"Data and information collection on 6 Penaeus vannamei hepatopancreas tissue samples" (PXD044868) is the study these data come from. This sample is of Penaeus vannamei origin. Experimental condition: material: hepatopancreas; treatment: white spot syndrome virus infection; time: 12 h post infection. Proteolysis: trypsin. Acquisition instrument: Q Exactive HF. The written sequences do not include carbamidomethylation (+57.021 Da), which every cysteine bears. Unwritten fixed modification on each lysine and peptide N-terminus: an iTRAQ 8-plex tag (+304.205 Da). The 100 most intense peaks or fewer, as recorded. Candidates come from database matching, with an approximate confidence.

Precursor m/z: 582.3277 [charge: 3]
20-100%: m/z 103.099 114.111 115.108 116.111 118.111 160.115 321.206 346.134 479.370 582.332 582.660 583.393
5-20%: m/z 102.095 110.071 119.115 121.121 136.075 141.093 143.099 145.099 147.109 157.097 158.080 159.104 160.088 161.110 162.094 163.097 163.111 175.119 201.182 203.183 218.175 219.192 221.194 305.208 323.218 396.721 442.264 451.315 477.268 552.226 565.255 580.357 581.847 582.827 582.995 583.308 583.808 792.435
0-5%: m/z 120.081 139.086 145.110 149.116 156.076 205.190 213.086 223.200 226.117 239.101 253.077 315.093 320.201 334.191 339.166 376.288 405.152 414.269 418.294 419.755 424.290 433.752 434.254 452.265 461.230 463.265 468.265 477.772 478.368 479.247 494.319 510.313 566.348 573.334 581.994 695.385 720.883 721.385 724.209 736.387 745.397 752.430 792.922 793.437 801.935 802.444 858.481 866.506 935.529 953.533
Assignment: REYLSPDEK
Est. probability: 90%
Other possibilities: n/a
Modifications: only the fixed ones | Calculated mass: 1743.9617 Da | Mass error: -0.2 ppm | Share of listed intensity explained: 25% | Cleavages seen: 5 of 8 | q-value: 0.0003 | Protein: Putative host cell factor 1-like (C7M84_001038, A0A423TUW0) | Position in protein: 111-119 | Observed mass: 1743.961 Da | Order not shown by the fragments: R1-L4
Marked peaks: 115.108 -> tag reporter, 114.111 -> tag reporter, 116.111 -> tag reporter, 118.111 -> tag reporter, 121.121 -> tag reporter, 119.115 -> tag reporter, 451.315 -> y1, 477.268 -> b5^2, 136.075 -> Imm-Y, 396.721 -> y4^2, 792.435 -> y4, 580.357 -> y2, 433.752 -> b4^2, 468.265 -> b5-H2O^2, 695.385 -> y3, 793.437 -> y4 iso1, 477.772 -> b5^2 iso1, 736.387 -> b3-NH3, 434.254 -> b4^2 iso1, 953.533 -> b5